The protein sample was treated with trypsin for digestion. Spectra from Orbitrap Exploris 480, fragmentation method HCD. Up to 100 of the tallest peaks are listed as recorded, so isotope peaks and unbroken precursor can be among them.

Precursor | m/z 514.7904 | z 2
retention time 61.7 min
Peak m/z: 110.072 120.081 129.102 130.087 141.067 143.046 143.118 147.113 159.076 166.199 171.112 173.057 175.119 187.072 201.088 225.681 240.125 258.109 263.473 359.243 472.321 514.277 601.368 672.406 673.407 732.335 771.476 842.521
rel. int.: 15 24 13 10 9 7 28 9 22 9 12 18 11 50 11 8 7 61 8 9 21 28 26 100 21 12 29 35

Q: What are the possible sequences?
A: GEAVAEIALR (0.99)

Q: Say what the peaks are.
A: {"143.118": "internal-AV-28", "159.076": "a2", "171.112": "internal-AV", "175.119": "y1", "187.072": "b2", "201.088": "internal-EA", "258.109": "b3", "359.243": "y3", "472.321": "y4", "601.368": "y5", "672.406": "y6", "673.407": "y6 M+1", "771.476": "y7", "842.521": "y8"}

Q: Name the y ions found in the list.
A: y1, y3, y4, y5, y6, y7 and y8.

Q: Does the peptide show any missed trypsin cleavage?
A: Missed sites: 0.

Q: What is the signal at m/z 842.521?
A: m/z 842.521 is y8: the last 8 residues (AVAEIALR), charge 1+.